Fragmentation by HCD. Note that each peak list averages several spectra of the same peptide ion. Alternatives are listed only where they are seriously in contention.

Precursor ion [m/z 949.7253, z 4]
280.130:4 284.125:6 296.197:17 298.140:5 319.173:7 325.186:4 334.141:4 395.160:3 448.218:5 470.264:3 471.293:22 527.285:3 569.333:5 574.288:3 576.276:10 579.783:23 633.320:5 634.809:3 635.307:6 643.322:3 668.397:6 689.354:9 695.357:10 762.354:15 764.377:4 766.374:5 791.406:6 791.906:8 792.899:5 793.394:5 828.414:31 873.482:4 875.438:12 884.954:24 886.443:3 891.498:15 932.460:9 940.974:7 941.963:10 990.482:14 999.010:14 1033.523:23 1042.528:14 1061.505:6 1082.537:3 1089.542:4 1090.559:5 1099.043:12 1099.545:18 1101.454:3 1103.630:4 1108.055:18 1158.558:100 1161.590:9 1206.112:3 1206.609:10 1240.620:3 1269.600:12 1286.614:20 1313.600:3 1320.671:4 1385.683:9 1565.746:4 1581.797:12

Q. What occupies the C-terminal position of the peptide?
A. Residue: arginine (R).

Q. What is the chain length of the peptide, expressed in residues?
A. Residue count: 34.

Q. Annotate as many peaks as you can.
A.
  1158.56 y10
  828.41 b15++
  884.95 b16++
  579.78 y10++
  1033.52 b19-H2O++
  1286.61 y11
  1099.55 b20-NH3++
  1108.06 b20++
  296.20 PVV internal
  762.35 y6
  1042.53 b19++
  999.01 b18++
  875.44 y7
  1269.60 y11-NH3
  1581.80 y14
  1099.04 b20-H2O++
  695.36 b19+++
  576.28 y5
  1385.68 y12
  1161.59 y22-H2O++
  791.91 y14++ 13C
  940.97 b17-NH3++
  319.17 y3
  791.41 y14++
  284.13 PAD internal
  1061.51 y9
  793.39 b14++ 13C
  448.22 y4
  633.32 b17+++
  792.90 b14++
  280.13 y5-NH3++
  325.19 VQP internal
  764.38 b13++
  634.81 y11-H2O++
  1206.11 b22++

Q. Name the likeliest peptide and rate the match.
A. KVENIVREEMNNAGAIEVSMPVVQPADLWQESGR (0.99)

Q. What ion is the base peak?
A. m/z 1158.558 = y10; the last 10 residues (PADLWQESGR), charge 1+.

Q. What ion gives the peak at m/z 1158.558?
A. m/z 1158.558, ion y10, the last 10 residues (PADLWQESGR), charge 1+.

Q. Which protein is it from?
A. Proline--tRNA ligase (proS, P16659), residues 52 to 85.

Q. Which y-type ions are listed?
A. y3, y4, y5, y6, y7, y9, y10, y11, y12 and y14.